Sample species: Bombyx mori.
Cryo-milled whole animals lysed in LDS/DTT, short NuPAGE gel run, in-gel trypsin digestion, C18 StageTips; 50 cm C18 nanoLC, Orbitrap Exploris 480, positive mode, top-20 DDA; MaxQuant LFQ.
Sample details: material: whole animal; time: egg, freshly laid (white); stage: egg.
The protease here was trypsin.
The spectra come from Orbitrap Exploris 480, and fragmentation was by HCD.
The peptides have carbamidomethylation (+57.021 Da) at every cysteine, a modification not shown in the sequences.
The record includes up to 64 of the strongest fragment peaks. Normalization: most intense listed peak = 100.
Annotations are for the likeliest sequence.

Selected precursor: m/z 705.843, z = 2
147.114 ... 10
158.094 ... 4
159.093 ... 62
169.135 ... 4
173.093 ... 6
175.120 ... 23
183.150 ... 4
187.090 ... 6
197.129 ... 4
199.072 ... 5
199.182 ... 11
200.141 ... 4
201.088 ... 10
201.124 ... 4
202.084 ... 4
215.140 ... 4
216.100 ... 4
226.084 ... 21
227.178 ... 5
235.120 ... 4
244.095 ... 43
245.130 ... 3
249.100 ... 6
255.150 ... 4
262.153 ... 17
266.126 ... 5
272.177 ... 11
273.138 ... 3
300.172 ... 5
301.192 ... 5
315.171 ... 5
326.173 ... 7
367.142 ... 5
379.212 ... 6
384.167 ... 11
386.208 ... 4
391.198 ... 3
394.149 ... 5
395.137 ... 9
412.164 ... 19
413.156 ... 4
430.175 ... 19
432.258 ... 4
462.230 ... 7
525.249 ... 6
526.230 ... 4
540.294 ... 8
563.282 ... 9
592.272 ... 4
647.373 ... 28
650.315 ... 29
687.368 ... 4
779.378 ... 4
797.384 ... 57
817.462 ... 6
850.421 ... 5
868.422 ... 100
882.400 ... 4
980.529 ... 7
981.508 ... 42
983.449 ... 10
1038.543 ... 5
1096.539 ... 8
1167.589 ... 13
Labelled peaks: 175.120 (y1); 262.153 (y2); 391.198 (y3); 462.230 (y4); 563.282 (y5); 650.315 (y6); 797.384 (y7); 868.422 (y8); 981.508 (y9); 1167.589 (y10); 244.095 (b2); 430.175 (b3); 158.094 (y1-NH3); 779.378 (y7-H2O); 226.084 (b2-H2O); 412.164 (b3-H2O); 525.249 (b4-H2O); 526.230 (b4-NH3); 216.100 (a2); 173.093 (internal TA); 201.088 (internal AE); 272.177 (internal WL-CO); 300.172 (internal WL); 159.093 (Imm-W)
Top hit: ENWLAFSTAESR, 99%
Molecular formula: C62H91N17O21
Calculated mass: 1409.6575 Da
Share of listed intensity explained: 68%
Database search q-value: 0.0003
Measured neutral mass: 1409.671 Da